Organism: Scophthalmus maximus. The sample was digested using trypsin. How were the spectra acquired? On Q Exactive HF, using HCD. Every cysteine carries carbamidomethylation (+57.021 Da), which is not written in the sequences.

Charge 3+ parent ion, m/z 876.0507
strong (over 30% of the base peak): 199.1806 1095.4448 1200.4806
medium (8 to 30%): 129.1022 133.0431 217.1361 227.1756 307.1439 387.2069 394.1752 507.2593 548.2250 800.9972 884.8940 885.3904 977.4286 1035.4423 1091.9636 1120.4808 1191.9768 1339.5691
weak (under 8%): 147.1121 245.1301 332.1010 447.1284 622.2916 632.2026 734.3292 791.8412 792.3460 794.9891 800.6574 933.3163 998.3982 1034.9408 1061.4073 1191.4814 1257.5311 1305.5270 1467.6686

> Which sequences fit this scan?
LICGNDGQWDKPFPSCEDISCK
Probability: 0.99

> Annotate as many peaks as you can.
y1-H2O (129.1022); C(cam) immonium (133.0431); y1 (147.1121); a2 (199.1806); b2 (227.1756); y4-H2O++ (245.1301); y2 (307.1439); int CGN (332.1010); b3 (387.2069); y3 (394.1752); int CGND (447.1284); y4 (507.2593); y9++ (548.2250); y5 (622.2916); y12++ (734.3292); y13++ (791.8412); y13++ 13C (792.3460); y20+++ (800.6574); y20+++ 13C (800.9972); y14++ (884.8940); y14++ 13C (885.3904); y16++ (977.4286); y8 (998.3982); y17++ (1034.9408); y17++ 13C (1035.4423); y18++ (1091.9636); y9 (1095.4448); y19++ (1120.4808); y20-H2O++ (1191.4814); y20-NH3++ (1191.9768); y20++ (1200.4806); y11 (1339.5691); y12 (1467.6686)